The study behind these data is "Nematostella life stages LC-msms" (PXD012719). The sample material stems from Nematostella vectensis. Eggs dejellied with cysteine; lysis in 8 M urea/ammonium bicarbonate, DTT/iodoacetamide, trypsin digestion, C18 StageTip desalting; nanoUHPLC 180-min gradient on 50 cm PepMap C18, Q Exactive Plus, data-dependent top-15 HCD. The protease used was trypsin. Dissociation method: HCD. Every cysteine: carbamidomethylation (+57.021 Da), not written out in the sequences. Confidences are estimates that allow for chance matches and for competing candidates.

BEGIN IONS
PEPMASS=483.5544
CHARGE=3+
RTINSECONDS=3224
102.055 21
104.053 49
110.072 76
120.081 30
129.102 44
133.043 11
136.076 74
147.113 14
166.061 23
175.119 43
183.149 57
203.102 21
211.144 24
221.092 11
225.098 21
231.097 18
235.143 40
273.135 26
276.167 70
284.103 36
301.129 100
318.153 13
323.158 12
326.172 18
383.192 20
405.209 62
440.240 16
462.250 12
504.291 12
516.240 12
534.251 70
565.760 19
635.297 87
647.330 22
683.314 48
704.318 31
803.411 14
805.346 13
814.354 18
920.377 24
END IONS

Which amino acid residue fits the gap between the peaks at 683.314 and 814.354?
Gap 131.040: methionine (M), residue mass 131.040.

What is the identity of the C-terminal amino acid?
R (arginine).

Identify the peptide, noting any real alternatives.
#1 YHPLDGMTEETR [99%]

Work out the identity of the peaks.
175.12 is y1+; 276.17 is y2+; 405.21 is y3+; 534.25 is y4+; 635.30 is y5+; 318.15 is y5++; 301.13 is b2+; 683.31 is b6+; 814.35 is b7+; 516.24 is y4-H2O+; 805.35 is y7-H2O+; 920.38 is y8-H2O+; 565.76 is y10-H2O++; 273.14 is a2+; 183.15 is internal-PL-CO; 203.10 is internal-TE-CO; 211.14 is internal-PL; 231.10 is internal-TE; 326.17 is internal-PLD; 383.19 is internal-PLDG; 102.06 is imm E; 104.05 is imm M; 110.07 is imm H; 136.08 is imm Y